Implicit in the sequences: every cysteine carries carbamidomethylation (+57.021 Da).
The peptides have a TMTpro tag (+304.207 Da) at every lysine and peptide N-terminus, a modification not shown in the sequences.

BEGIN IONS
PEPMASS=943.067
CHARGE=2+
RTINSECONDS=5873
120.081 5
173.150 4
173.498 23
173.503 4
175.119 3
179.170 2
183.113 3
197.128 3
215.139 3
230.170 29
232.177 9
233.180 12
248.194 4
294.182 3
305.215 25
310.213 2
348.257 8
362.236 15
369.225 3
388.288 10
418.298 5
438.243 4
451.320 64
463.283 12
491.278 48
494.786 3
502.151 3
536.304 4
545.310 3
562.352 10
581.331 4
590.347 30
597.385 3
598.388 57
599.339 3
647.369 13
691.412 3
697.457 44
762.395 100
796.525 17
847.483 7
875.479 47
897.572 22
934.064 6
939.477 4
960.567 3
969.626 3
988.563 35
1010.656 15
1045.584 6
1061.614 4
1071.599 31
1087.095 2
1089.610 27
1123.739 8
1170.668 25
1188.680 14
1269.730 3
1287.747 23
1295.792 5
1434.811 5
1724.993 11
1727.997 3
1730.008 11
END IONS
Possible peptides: {"GEVGDILTVVFK": 0.99}
Modifications: only the fixed ones
Formula: C75[13C]14H147N15[15N]4O24
Monoisotopic mass: 1884.1217 Da
Protein match: Hephaestin (Heph, Q920H8)
Species: Rattus norvegicus
Observed mass: 1884.119 Da
Assigned peaks: 451.320 [y1] | 598.388 [y2] | 697.457 [y3] | 796.525 [y4] | 897.572 [y5] | 1010.656 [y6] | 1123.739 [y7] | 1295.792 [y9] | 362.236 [b1] | 491.278 [b2] | 590.347 [b3] | 647.369 [b4] | 762.395 [b5] | 875.479 [b6] | 988.563 [b7] | 1089.610 [b8] | 1188.680 [b9] | 1287.747 [b10] | 1434.811 [b11] | 1071.599 [b8-18] | 1170.668 [b9-18] | 1269.730 [b10-18] | 463.283 [a2] | 562.352 [a3] | 847.483 [a6] | 960.567 [a7] | 1061.614 [a8] | 934.064 [precursor-18^2+] | 197.128 [int(LT-18)] | 215.139 [int(LT)] | 120.081 [immonium F] | 305.215 [tag ion]

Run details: Material from Rattus norvegicus was analysed. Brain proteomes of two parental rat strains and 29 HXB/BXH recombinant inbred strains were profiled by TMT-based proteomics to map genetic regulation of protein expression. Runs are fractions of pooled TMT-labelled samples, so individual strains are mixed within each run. The sample: material: whole brain. The protease here was trypsin. Data were collected with HCD fragmentation on Orbitrap Fusion.